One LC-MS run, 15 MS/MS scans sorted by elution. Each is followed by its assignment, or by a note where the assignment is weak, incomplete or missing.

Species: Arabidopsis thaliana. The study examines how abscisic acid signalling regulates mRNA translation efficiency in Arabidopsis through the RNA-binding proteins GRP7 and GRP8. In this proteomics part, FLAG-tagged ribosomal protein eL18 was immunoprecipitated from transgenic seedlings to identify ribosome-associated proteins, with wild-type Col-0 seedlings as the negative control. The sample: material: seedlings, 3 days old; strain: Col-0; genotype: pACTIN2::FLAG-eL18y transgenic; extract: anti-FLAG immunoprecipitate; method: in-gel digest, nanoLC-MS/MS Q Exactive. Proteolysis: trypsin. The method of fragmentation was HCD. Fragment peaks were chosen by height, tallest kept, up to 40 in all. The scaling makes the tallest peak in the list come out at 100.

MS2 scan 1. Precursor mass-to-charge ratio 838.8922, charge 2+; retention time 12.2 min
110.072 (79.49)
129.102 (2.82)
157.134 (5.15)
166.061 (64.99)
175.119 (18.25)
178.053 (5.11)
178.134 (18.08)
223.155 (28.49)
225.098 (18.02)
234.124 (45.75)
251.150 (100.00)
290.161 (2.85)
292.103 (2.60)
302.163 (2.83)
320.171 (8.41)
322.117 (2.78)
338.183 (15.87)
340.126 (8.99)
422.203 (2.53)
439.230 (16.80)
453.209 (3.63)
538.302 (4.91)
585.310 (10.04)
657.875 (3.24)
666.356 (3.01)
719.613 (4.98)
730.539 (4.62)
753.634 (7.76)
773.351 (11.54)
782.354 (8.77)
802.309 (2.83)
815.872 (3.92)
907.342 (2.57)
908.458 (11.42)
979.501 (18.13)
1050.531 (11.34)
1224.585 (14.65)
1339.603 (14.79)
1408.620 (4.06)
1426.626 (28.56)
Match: IHSDC[+71.0371]AANQQVTYR, probability 90%
Source protein: Desmoglein-1 (DSG1, Q02413) | Protein's organism: Homo sapiens
Annotated peaks: 110.072 [Imm-H]; 175.119 [y1]; 223.155 [a2]; 225.098 [int. HS]; 251.150 [b2]; 320.171 [b3-H2O]; 322.117 [int. HSD-H2O]; 338.183 [b3]; 340.126 [int. HSD]; 422.203 [y3-NH3]; 439.230 [y3]; 453.209 [b4]; 538.302 [y4]; 666.356 [y5]; 773.351 [y13-H2O(2+)]; 782.354 [y13(2+)]; 908.458 [y7]; 979.501 [y8]; 1050.531 [y9]; 1224.585 [y10]; 1339.603 [b12]; 1408.620 [y12-H2O]; 1426.626 [y12]

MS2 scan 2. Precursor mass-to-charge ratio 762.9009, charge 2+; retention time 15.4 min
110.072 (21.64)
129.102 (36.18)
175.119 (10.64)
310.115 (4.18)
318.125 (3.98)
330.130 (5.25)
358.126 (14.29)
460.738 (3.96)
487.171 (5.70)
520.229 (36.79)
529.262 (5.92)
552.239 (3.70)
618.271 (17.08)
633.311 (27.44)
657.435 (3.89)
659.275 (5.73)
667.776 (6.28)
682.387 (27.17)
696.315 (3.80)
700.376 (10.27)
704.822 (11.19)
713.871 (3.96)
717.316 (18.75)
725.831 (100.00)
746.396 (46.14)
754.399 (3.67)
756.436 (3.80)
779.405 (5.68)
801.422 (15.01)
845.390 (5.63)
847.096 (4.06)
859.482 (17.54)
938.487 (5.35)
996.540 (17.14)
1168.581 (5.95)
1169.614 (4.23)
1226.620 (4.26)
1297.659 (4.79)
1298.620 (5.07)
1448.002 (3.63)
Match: VKEGDHIIIGQC[+57.0215]R, probability 45% or VKEGDHLIIGQC[+57.0215]R, probability 45% or KVEGDHIIIGQC[+57.0215]R, probability 5%
Annotated peaks for the leading candidate: 110.072 [Imm-H]; 175.119 [y1]; 310.115 [int. GDH]; 318.125 [y2-NH3]; 520.229 [y4]; 529.262 [b5]; 633.311 [y5]; 746.396 [y6]; 779.405 [b7]; 859.482 [y7]; 996.540 [y8]; 1168.581 [y10]

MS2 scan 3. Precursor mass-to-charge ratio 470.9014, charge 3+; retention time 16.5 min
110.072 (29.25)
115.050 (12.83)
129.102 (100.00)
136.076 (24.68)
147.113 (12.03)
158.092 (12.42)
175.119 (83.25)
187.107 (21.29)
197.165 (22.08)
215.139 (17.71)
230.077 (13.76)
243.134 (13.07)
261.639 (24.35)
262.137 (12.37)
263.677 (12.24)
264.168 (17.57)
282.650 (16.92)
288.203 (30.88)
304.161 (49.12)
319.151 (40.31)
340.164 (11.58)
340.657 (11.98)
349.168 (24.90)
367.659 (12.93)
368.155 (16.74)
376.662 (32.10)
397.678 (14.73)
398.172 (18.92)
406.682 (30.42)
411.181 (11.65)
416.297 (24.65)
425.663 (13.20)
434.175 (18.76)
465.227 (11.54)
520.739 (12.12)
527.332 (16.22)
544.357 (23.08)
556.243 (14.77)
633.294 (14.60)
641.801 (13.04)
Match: KLEIDDDQKLR with a calcium ion in place of two protons (+37.947 Da); the site is not settled, probability 90%
Annotated peaks: 158.092 [y1-NH3]; 175.119 [y1]; 215.139 [int. LE-CO]; 243.134 [int. LE]; 264.168 [y4-NH3(2+)]; 288.203 [y2]; 367.659 [b6-H2O(2+)]; 376.662 [b6(2+)]; 397.678 [y6-H2O(2+)]; 398.172 [y6-NH3(2+)]; 406.682 [y6(2+)]; 416.297 [y3]; 425.663 [b7-NH3(2+)]; 434.175 [b7(2+)]; 465.227 [parent-NH3(3+)]; 520.739 [y8(2+)]; 527.332 [y4-NH3]; 544.357 [y4]; 633.294 [y10-NH3(2+)]; 641.801 [y10(2+)]

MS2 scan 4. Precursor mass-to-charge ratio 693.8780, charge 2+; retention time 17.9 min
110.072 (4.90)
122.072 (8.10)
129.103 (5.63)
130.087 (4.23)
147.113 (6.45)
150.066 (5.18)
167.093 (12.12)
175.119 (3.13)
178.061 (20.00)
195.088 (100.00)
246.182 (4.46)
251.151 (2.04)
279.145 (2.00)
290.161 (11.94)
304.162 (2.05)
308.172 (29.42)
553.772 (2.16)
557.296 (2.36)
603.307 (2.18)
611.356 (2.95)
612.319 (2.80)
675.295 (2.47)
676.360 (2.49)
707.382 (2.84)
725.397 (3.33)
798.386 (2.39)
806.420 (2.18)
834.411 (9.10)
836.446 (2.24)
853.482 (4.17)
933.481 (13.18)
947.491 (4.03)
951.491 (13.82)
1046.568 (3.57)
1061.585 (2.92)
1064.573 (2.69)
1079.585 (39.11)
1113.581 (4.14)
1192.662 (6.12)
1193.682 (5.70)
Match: GHLPENKPFVVK and a sodium ion in place of a proton (+21.982 Da), position not fixed by the fragments, probability 40%
Annotated peaks: 110.072 [Imm-H]; 129.103 [y1-H2O]; 130.087 [y1-NH3]; 147.113 [y1]; 167.093 [a2]; 195.088 [b2]; 246.182 [y2]; 251.151 [int. HL]; 290.161 [b3-H2O]; 308.172 [b3]; 612.319 [b11-NH3(2+)]; 798.386 [b7]; 1061.585 [y9-H2O]; 1079.585 [y9]; 1192.662 [y10]

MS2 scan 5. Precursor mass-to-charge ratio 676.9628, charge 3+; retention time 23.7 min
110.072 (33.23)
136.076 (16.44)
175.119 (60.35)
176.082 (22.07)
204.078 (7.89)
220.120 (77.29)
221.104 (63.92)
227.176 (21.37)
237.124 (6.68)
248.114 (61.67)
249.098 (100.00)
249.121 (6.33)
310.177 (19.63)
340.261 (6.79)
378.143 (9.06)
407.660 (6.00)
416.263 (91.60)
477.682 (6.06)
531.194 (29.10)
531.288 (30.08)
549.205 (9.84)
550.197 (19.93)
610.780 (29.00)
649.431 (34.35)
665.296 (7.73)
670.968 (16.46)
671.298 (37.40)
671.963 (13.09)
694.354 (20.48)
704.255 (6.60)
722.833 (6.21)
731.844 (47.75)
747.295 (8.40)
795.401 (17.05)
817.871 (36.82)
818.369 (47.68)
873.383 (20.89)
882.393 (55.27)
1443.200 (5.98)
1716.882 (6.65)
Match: QHEGDLEASASSTYDLQR plus a sodium ion in place of a proton (+21.982 Da), site not determined, probability 40%
Annotated peaks: 110.072 [Imm-H]; 136.076 [Imm-Y]; 175.119 [y1]; 248.114 [b2-H2O]; 249.098 [b2-NH3]; 378.143 [b3-NH3]; 416.263 [y3]; 531.288 [y4]; 549.205 [b5-H2O]; 670.968 [parent-H2O(3+)]; 671.298 [parent-NH3(3+)]; 694.354 [y5]; 722.833 [y13-H2O(2+)]; 731.844 [y13(2+)]; 795.401 [y6]; 817.871 [y15(2+)]; 818.369 [y15(2+) iso1]; 873.383 [y16-H2O(2+)]; 882.393 [y16(2+)]

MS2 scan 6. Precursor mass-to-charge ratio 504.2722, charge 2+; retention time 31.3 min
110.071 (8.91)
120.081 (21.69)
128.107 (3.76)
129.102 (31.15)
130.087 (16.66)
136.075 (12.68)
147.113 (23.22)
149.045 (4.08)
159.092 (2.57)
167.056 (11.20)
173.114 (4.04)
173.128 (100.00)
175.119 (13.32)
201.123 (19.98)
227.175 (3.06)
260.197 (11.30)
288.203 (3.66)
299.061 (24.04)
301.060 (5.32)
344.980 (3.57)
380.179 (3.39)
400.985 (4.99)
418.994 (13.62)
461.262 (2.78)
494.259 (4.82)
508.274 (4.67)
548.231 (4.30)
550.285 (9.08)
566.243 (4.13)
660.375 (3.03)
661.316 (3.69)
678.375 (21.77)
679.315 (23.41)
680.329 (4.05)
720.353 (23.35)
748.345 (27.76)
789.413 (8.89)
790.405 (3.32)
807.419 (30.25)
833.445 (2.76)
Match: SIEAVPELK plus a sodium ion in place of a proton (+21.982 Da), site not determined, probability 90%
Annotated peaks: 129.102 [y1-H2O]; 130.087 [y1-NH3]; 147.113 [y1]; 173.128 [a2]; 201.123 [b2]; 260.197 [y2]; 508.274 [y4]; 660.375 [y6-H2O]; 678.375 [y6]; 720.353 [a7]; 748.345 [b7]; 789.413 [y7-H2O]; 790.405 [y7-NH3]; 807.419 [y7]

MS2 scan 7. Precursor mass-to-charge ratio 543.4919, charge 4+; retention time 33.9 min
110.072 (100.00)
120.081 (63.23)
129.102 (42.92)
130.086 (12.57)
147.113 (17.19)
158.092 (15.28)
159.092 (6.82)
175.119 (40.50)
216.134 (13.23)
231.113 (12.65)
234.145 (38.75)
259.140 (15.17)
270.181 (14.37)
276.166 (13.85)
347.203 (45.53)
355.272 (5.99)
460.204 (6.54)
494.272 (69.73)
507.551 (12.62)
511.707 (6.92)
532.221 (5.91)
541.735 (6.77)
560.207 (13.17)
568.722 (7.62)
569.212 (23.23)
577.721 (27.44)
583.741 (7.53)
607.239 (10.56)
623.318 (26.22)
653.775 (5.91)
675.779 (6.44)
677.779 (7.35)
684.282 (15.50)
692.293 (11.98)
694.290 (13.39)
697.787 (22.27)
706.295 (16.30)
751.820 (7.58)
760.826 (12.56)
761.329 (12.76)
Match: GSFETIHIQDSTGHEFATR with a calcium ion in place of two protons (+37.947 Da) (unlocalised), probability 40%
Annotated peaks: 110.072 [Imm-H]; 120.081 [Imm-F]; 158.092 [y1-NH3]; 175.119 [y1]; 259.140 [y2-NH3]; 276.166 [y2]; 347.203 [y3]; 494.272 [y4]; 583.741 [b10(2+)]; 623.318 [y5]; 677.779 [b12(2+)]; 697.787 [b13-NH3(2+)]; 706.295 [b13(2+)]

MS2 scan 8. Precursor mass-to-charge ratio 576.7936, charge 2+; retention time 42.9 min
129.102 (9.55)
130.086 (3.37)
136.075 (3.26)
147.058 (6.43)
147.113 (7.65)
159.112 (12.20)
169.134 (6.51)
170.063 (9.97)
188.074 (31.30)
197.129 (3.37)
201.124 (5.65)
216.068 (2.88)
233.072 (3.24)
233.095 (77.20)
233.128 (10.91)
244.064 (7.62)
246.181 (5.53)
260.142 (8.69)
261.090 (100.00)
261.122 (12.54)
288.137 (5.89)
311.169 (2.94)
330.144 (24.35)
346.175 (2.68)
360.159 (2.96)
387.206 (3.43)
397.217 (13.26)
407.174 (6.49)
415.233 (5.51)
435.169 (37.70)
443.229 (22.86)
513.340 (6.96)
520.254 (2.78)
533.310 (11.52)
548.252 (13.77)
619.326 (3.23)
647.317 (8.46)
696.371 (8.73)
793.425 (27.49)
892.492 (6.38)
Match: MEVPYC[+71.0371]IVK, probability 75%
Annotated peaks: 129.102 [y1-H2O]; 130.086 [y1-NH3]; 136.075 [Imm-Y]; 147.113 [y1]; 169.134 [int. VP-CO]; 197.129 [int. VP]; 233.095 [a2]; 233.128 [int. PY-CO]; 246.181 [y2]; 260.142 [int. C[+71.0371]I-CO]; 261.090 [b2]; 261.122 [int. PY]; 288.137 [int. C[+71.0371]I]; 360.159 [b3]; 387.206 [int. C[+71.0371]IV]; 397.217 [y6(2+)]; 435.169 [int. PYC[+71.0371]]; 533.310 [y4]; 548.252 [int. PYC[+71.0371]I]; 647.317 [int. PYC[+71.0371]IV]; 696.371 [y5]; 793.425 [y6]; 892.492 [y7]

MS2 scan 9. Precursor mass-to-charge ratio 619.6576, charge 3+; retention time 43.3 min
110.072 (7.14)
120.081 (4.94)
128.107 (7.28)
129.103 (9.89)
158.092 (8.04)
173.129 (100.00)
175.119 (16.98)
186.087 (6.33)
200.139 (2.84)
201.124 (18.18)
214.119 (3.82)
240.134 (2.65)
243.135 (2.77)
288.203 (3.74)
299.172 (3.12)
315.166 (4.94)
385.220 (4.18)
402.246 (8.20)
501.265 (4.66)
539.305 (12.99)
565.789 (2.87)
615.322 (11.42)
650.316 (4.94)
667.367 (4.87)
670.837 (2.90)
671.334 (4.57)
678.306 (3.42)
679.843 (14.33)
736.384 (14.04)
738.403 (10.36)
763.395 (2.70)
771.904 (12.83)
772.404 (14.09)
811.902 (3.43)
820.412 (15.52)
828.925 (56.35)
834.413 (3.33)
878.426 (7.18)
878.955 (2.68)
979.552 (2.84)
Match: TVNALEVELQAQHNLR + a sodium ion in place of a proton (+21.982 Da) (site open), probability 90%
Annotated peaks: 110.072 [Imm-H]; 158.092 [y1-NH3]; 173.129 [a2]; 175.119 [y1]; 186.087 [int. NA]; 201.124 [b2]; 214.119 [int. VN]; 243.135 [int. LE]; 288.203 [y2]; 299.172 [int. NAL]; 315.166 [b3]; 385.220 [y3-NH3]; 402.246 [y3]; 539.305 [y4]; 565.789 [y9(2+)]; 615.322 [y10(2+)]; 667.367 [y5]; 670.837 [y11-H2O(2+)]; 671.334 [y11-NH3(2+)]; 679.843 [y11(2+)]; 736.384 [y12(2+)]; 738.403 [y6]; 763.395 [y13-NH3(2+)]; 771.904 [y13(2+)]; 772.404 [y13(2+) iso1]; 820.412 [y14-NH3(2+)]; 828.925 [y14(2+)]; 878.426 [b8]; 979.552 [y8]

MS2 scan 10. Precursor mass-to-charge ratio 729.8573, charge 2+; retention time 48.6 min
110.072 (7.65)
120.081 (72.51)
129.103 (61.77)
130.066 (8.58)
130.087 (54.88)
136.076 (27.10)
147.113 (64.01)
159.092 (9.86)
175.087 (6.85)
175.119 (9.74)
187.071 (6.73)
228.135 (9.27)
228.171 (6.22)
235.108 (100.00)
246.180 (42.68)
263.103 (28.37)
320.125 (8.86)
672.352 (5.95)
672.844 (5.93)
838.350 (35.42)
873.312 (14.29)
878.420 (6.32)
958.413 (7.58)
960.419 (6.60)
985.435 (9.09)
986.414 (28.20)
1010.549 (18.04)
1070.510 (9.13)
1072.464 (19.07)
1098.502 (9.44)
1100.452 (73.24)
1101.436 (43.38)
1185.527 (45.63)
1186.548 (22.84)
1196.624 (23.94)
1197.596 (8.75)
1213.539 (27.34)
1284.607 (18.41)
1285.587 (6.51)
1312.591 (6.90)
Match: DFGEETTALNIVK with a sodium ion in place of a proton (+21.982 Da) (unlocalised), probability 90%
Source protein: Small ribosomal subunit protein eS12y (RPS12C, Q9SKZ3) | Protein's organism: Arabidopsis thaliana
Annotated peaks: 120.081 [Imm-F]; 129.103 [y1-H2O]; 130.087 [y1-NH3]; 147.113 [y1]; 187.071 [int. GE]; 228.135 [int. LN]; 228.171 [y2-H2O]; 235.108 [a2]; 246.180 [y2]; 263.103 [b2]; 320.125 [b3]; 672.352 [y12(2+)]; 873.312 [b8]; 958.413 [a9]; 986.414 [b9]; 1010.549 [y9]; 1072.464 [a10]; 1100.452 [b10]; 1196.624 [y11]; 1213.539 [b11]; 1284.607 [a12]; 1312.591 [b12]

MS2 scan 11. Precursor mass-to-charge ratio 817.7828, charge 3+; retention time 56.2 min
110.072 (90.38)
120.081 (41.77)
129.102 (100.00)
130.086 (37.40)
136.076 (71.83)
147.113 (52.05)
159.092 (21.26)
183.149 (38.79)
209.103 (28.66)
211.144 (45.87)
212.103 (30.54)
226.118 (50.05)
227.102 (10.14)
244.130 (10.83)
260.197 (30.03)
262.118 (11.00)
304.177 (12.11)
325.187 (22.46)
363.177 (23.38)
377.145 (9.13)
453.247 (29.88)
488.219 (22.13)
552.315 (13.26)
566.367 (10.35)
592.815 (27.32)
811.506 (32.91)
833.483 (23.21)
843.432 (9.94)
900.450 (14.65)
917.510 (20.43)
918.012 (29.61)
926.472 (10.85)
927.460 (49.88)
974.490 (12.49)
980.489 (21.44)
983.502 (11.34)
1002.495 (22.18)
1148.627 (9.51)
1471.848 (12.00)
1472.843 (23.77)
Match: KDFNLPQHPLIESVPNLQVIK with a sodium ion in place of a proton (+21.982 Da) (unlocalised), probability 40%
Annotated peaks: 110.072 [Imm-H]; 120.081 [Imm-F]; 129.102 [y1-H2O]; 130.086 [y1-NH3]; 147.113 [y1]; 183.149 [int. LP-CO]; 211.144 [int. LP]; 212.103 [int. PN]; 226.118 [b2-H2O]; 227.102 [b2-NH3]; 244.130 [b2]; 260.197 [y2]; 262.118 [int. FN]; 325.187 [int. NLP]; 363.177 [int. PQH]; 377.145 [int. DFN]; 453.247 [int. NLPQ]; 488.219 [b4-NH3]; 552.315 [int. PNLQV]; 811.506 [y7]; 843.432 [b7]; 917.510 [y16(2+)]; 918.012 [y16(2+) iso1]; 926.472 [b16(2+)]; 974.490 [b17-NH3(2+)]; 980.489 [b8]; 1148.627 [y10]; 1471.848 [y13]

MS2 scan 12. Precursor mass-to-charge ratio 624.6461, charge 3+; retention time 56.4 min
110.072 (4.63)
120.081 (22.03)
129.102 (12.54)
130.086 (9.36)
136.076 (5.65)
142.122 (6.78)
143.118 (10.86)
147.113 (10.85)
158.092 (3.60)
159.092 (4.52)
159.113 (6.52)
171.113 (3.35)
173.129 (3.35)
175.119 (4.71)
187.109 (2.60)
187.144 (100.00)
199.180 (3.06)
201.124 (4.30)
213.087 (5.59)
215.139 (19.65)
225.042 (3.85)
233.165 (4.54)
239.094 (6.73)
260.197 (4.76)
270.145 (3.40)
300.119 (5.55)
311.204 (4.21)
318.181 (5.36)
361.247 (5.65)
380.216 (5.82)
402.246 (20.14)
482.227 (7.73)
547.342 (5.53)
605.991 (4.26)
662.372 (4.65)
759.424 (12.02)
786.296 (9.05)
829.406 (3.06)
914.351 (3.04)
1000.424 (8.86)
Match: TILSSETMDIPDSVTIK and a sodium ion in place of a proton (+21.982 Da), position not fixed by the fragments, probability 90%
Annotated peaks: 129.102 [y1-H2O]; 130.086 [y1-NH3]; 147.113 [y1]; 159.113 [int. SV-CO]; 173.129 [int. LS-CO]; 187.109 [int. SV]; 187.144 [a2]; 201.124 [int. LS]; 213.087 [int. PD]; 215.139 [b2]; 260.197 [y2]; 300.119 [int. PDS]; 361.247 [y3]; 380.216 [y7(2+)]; 547.342 [y5]; 662.372 [y6]; 759.424 [y7]; 829.406 [y15(2+)]; 1000.424 [b9]

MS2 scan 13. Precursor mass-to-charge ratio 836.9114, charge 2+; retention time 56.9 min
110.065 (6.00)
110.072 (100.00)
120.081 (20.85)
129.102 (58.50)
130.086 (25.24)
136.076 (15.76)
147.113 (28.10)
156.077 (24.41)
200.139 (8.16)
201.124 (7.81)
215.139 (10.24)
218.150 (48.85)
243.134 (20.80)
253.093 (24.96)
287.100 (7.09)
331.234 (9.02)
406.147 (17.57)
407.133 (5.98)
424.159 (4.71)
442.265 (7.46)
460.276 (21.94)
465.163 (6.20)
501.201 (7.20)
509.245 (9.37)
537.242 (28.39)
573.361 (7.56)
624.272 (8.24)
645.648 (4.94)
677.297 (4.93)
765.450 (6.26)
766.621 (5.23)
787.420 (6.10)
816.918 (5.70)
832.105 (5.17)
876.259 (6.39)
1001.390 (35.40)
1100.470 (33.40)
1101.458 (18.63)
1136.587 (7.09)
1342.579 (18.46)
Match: HN[+0.9840]GNISFDDVIEIAK, probability 98%
Source protein: Large ribosomal subunit protein uL11x (RPL12C, Q9FF52) | Protein's organism: Arabidopsis thaliana
Annotated peaks: 110.072 [Imm-H]; 120.081 [Imm-F]; 129.102 [y1-H2O]; 130.086 [y1-NH3]; 147.113 [y1]; 200.139 [y2-H2O]; 201.124 [y2-NH3]; 215.139 [int. IE-CO]; 218.150 [y2]; 243.134 [int. IE]; 253.093 [b2]; 287.100 [int. N[+0.9840]GN]; 331.234 [y3]; 406.147 [b4-H2O]; 407.133 [b4-NH3]; 424.159 [b4]; 442.265 [y4-H2O]; 460.276 [y4]; 465.163 [int. SFDD]; 501.201 [b9(2+)]; 509.245 [a5]; 537.242 [b5]; 573.361 [y5]; 624.272 [b6]; 1001.390 [b9]; 1100.470 [b10]; 1136.587 [y10]; 1342.579 [b12]

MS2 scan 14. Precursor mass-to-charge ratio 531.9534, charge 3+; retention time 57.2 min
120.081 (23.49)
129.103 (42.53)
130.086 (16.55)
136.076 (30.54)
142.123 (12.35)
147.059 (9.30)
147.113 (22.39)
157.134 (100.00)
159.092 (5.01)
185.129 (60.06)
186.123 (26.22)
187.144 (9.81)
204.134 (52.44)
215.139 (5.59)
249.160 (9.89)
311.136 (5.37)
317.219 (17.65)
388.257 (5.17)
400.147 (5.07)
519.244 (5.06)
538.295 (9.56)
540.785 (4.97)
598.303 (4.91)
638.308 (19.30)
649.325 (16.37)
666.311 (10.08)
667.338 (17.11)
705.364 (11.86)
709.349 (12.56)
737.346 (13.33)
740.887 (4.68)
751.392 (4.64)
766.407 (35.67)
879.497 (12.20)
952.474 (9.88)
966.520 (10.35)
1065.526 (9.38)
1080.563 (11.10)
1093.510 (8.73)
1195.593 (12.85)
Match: IALTDNSIVEQALGK + a sodium ion in place of a proton (+21.982 Da) (site open), probability 90%
Source protein: Large ribosomal subunit protein uL30y (RPL7B, P60040) | Protein's organism: Arabidopsis thaliana
Annotated peaks: 129.103 [y1-H2O]; 130.086 [y1-NH3]; 147.113 [y1]; 157.134 [a2]; 185.129 [b2]; 186.123 [y2-H2O]; 187.144 [int. LT-CO]; 204.134 [y2]; 215.139 [int. LT]; 317.219 [y3]; 388.257 [y4]; 540.785 [y10(2+)]; 598.303 [y11(2+)]; 649.325 [y6-H2O]; 667.338 [y6]; 705.364 [y13(2+)]; 740.887 [y14(2+)]; 766.407 [y7]; 879.497 [y8]; 966.520 [y9]; 1080.563 [y10]; 1195.593 [y11]

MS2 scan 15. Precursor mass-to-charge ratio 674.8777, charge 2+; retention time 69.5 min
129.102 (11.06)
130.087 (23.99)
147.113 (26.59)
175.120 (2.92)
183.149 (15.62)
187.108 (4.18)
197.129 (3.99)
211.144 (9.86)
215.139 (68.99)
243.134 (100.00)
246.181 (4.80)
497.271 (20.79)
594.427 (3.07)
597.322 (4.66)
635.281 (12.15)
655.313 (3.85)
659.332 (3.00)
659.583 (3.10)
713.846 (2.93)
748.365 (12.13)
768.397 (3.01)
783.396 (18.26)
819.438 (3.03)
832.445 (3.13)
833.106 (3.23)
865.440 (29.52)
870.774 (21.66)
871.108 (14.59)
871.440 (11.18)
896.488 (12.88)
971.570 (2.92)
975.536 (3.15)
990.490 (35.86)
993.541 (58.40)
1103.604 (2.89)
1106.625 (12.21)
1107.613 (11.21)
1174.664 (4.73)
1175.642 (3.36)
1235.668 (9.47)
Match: IELPLWTDIVK, carrying a sodium ion in place of a proton (+21.982 Da) at an undetermined site, probability 90%
Annotated peaks: 129.102 [y1-H2O]; 130.087 [y1-NH3]; 147.113 [y1]; 183.149 [int. LP-CO]; 211.144 [int. LP]; 215.139 [a2]; 243.134 [b2]; 246.181 [y2]; 497.271 [y8(2+)]; 597.322 [y5]; 635.281 [int. PLWTD[+21.9819]]; 748.365 [int. PLWTD[+21.9819]I]; 783.396 [y6]; 896.488 [y7]; 975.536 [y8-H2O]; 990.490 [b8]; 993.541 [y8]; 1106.625 [y9]; 1235.668 [y10]